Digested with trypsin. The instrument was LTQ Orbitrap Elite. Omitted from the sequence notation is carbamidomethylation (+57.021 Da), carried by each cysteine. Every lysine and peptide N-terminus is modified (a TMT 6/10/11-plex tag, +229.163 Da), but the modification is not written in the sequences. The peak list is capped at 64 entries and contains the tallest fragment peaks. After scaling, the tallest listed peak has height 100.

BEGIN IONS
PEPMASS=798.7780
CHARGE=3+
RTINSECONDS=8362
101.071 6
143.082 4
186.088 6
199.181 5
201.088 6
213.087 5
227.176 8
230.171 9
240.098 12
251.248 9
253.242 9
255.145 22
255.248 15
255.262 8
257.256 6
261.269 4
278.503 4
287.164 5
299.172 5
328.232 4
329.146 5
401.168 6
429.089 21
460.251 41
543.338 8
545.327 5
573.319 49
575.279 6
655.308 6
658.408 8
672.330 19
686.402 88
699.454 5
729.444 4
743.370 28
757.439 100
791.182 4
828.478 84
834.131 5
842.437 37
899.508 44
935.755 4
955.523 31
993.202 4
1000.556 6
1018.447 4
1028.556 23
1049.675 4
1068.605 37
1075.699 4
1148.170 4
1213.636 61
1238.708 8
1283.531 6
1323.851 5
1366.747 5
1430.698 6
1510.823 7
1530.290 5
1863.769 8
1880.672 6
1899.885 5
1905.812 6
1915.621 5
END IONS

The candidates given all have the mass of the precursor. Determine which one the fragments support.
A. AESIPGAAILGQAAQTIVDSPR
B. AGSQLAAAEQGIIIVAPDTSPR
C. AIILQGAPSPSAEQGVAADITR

B, namely AGSQLAAAEQGIIIVAPDTSPR. Tally of matched b and y ions: 0 for A, 15 for B and 0 for C.

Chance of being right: 0.99
Annotation: 101.071 imm(Q), 143.082 internal-AA, 186.088 internal-QG, 199.181 internal-II-CO, 201.088 internal-AE, 213.087 internal-PD, 227.176 internal-II, 230.171 intact tag, 255.145 y2-NH3, 299.172 internal-QGI, 329.146 internal-AEQ, 401.168 internal-PDTS, 460.251 y4, 545.327 a4, 573.319 b4, 575.279 y5, 655.308 y6-NH3, 658.408 a5, 672.330 y6, 686.402 b5, 729.444 a6, 743.370 y7, 757.439 b6, 828.478 b7, 842.437 y8, 899.508 b8, 955.523 y9, 1000.556 a9, 1028.556 b9, 1068.605 y10, 1213.636 b11, 1238.708 y12